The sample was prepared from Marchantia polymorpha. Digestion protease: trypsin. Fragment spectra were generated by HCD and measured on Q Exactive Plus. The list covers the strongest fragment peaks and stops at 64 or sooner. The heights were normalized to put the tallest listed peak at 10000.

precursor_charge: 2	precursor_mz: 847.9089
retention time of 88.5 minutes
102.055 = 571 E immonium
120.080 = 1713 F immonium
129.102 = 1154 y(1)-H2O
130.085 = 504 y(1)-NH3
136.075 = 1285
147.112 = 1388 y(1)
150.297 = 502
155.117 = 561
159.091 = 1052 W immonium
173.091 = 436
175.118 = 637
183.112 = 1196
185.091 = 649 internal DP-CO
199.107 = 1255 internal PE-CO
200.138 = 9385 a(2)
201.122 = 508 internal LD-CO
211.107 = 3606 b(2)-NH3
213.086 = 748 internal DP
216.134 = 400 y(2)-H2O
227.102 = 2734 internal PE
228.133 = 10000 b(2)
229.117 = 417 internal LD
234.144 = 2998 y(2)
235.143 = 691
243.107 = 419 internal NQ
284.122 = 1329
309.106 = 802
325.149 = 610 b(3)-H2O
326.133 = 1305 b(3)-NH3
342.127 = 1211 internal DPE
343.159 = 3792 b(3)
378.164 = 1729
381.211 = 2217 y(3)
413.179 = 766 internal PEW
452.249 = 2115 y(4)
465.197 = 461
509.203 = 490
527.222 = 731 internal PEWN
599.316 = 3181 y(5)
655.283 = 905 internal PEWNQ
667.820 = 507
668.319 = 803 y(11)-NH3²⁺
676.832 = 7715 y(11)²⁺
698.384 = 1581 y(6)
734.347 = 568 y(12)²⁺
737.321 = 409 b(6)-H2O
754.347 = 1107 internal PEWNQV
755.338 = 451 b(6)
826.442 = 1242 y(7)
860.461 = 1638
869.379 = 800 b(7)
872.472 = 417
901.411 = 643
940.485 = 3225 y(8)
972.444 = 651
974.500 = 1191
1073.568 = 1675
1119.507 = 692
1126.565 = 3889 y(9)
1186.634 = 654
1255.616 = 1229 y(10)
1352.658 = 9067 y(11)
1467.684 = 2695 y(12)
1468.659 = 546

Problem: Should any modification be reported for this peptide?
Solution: No, there is none to report.

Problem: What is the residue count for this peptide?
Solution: It has 14 residues.

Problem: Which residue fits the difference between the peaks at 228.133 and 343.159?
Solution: With a residue mass of 115.027, aspartate (D) matches the gap of 115.026.

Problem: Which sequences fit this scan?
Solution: NLDPEWNQVFAFSK
Certainty: confident

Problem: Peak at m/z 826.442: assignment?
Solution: You are looking at y(7) at m/z 826.442, which corresponds to the last 7 residues (QVFAFSK), charge 1+.

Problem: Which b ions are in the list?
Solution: b2, b3, b6 and b7.

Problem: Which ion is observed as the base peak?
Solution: m/z 228.133 represents b(2), namely the first 2 residues (NL), charge 1+.

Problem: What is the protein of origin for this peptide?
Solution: C2 domain-containing protein (AXG93_1112s1290, A0A176WCK5), residues 249 to 262; number of other genes with the same peptide: 1.